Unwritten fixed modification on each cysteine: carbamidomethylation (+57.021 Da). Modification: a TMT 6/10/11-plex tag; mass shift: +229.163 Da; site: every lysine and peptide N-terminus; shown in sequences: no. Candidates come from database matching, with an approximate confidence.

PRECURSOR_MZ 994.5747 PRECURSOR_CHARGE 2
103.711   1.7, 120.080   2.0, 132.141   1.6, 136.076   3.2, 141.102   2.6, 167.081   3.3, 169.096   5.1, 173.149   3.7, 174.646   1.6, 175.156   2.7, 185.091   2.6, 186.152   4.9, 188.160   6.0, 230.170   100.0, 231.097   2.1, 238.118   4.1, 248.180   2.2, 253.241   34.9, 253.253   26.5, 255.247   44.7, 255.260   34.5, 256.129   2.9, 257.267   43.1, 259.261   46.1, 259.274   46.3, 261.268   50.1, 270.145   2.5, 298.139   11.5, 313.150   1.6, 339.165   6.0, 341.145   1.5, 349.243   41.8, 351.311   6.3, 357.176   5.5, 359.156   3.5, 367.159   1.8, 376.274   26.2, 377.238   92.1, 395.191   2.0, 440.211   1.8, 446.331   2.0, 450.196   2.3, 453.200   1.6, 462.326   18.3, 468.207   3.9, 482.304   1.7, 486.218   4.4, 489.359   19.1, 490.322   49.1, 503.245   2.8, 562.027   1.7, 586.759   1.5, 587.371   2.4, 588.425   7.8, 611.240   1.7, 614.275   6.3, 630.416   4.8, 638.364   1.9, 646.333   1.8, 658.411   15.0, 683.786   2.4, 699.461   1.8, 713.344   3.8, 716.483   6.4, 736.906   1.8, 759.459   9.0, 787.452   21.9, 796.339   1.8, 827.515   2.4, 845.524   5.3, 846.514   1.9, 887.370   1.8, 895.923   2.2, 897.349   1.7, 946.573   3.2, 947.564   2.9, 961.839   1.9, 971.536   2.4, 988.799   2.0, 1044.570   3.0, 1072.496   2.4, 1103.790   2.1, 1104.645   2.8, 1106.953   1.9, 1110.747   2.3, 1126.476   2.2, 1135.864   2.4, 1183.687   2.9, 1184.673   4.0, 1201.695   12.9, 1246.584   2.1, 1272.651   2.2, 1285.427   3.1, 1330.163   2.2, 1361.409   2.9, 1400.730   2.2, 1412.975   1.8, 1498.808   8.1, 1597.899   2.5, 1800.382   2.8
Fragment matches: 376.274 y1+; 489.359 y2+; 588.425 y3+; 716.483 y4+; 845.524 y5+; 946.573 y6+; 1104.645 y8+; 1201.695 y9+; 1498.808 y12+; 377.238 b1+; 490.322 b2+; 587.371 b3+; 658.411 b4+; 787.452 b5+; 971.536 b7+; 1272.651 b10+; 1400.730 b11+; 699.461 y4-NH3+; 827.515 y5-H2O+; 1183.687 y9-H2O+; 1184.673 y9-NH3+; 349.243 a1+; 462.326 a2+; 630.416 a4+; 759.459 a5+; 238.118 int. PSA-H2O; 256.129 int. PSA; 298.139 int. PAE; 339.165 int. EQV-H2O; 341.145 int. TEQ-H2O; 357.176 int. EQV; 359.156 int. TEQ; 395.191 int. PAEP; 486.218 int. PSATE; 614.275 int. PSATEQ; 120.080 imm. F; 230.170 intact tag
Rank 1: FLPAEPSATEQVLK - 0.99
Modified residues: only the fixed ones | Elemental formula: C86[13C]8H152N18[15N]2O26 | Intensity explained: 53% | Backbone bonds with an ion: 13 of 13 | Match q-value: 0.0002 | Protein match: Large ribosomal subunit protein mL43 (MGAL_10B021273, A0A8B6CZ87) | Position in protein: 153-166 | Species: Mytilus galloprovincialis | Neutral mass: 1987.135 Da

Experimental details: The sample under study is from Mytilus galloprovincialis. Recorded for this sample: material: oocytes; multiplexed conditions: seawater control, DMSO 1.5 M, ethylene glycol 1.5 M, each cryoprotectant with flash freezing or monitored slow freezing; fraction: 5. The sample was digested using trypsin. Note that the instrument was LTQ Orbitrap Elite.